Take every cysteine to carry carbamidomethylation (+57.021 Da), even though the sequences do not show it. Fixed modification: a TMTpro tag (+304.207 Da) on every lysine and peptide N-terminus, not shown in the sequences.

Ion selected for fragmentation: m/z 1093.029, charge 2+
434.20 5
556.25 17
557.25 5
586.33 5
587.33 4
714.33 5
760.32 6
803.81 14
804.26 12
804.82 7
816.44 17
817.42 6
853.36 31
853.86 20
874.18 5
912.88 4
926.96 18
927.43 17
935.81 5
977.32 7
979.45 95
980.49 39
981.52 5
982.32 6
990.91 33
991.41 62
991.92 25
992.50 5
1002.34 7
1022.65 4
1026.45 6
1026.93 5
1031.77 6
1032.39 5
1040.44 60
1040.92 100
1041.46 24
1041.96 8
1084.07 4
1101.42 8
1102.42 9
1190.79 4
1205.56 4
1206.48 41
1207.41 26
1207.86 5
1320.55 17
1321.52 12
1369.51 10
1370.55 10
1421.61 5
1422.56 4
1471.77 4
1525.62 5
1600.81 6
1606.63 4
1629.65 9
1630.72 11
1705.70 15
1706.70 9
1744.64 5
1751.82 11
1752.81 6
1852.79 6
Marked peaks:
- 1206.48: y11+
- 1369.51: y12+ +Y
- 1629.65: y14+ +PY
- 556.25: b2+ +HN
- 816.44: b4+ +PY
- 979.45: b5+ +Y
- 1205.56: b7+ +PE
- 1320.55: b8+ +D
- 1421.61: b9+ +T
- 1606.63: b11+ +GQ
- 803.81: b11++
- 1705.70: b12+ +V
- 853.36: b12++
- 1852.79: b13+ +F
- 926.96: b13++
- 991.41: b14++ +Q
- 1040.92: b15++ +V
- 1084.07: p-H2O++
- 557.25: b2+ 13C
- 817.42: b4+ 13C
- 1207.41: y11+ 13C
- 1321.52: b8+ 13C
- 1370.55: y12+ 13C
- 1422.56: b9+ 13C
- 1630.72: y14+ 13C
- 1706.70: b12+ 13C
Rank 1: HNPYYPEDTGQVFQVS (prob. 99%)
Modifications: only the fixed ones; Molecular formula: C93[13C]7H142N22[15N]2O31; Theoretical neutral mass: 2184.0448 Da; Backbone bonds with an ion: 11 of 15

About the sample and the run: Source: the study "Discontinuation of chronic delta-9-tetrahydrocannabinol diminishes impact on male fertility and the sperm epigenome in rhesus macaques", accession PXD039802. The sample derives from Macaca mulatta. Digestion protease: trypsin. For these measurements the instrument was Orbitrap Fusion. MS2 resolution: low (0.5 m/z tolerance).